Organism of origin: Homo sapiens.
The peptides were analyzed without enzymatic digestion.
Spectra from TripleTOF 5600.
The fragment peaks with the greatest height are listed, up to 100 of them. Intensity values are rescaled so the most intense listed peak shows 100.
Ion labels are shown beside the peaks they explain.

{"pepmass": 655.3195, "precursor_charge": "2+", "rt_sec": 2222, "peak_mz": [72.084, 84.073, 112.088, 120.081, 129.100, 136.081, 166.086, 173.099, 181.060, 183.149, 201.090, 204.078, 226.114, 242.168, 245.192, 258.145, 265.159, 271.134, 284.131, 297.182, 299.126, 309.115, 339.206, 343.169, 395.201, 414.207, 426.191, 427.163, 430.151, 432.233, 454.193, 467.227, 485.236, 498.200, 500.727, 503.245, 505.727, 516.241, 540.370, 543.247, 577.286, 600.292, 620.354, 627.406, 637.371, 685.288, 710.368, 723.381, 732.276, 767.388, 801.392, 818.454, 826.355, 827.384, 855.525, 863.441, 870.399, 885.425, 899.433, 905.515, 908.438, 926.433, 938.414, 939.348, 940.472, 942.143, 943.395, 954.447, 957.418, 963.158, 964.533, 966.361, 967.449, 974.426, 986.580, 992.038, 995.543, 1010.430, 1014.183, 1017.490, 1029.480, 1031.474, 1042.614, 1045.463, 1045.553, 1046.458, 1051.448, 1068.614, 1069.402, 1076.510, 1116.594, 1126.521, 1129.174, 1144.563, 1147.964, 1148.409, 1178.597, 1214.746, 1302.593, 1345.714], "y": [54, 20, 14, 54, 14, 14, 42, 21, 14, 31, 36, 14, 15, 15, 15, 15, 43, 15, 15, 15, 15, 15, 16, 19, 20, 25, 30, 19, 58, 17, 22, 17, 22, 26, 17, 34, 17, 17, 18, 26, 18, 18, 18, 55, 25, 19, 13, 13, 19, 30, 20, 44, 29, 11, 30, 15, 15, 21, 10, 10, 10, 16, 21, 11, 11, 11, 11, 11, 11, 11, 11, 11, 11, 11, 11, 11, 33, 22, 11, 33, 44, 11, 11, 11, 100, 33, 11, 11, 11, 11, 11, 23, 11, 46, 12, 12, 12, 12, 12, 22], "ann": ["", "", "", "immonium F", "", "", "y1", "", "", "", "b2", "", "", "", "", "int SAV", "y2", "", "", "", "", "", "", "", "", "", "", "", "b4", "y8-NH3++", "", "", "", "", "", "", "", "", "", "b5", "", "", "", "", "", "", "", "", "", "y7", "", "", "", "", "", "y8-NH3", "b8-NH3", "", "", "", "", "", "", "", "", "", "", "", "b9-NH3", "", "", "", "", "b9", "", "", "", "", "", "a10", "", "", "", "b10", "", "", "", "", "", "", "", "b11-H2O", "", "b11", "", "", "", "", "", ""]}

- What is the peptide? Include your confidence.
    AENDIKESSAVF: 0.99

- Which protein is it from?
  Breast cancer type 1 susceptibility protein (BRCA1, P38398), residues 1166 to 1177.

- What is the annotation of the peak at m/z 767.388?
  m/z 767.388 is due to y7, that is, the last 7 residues (KESSAVF), charge 1+.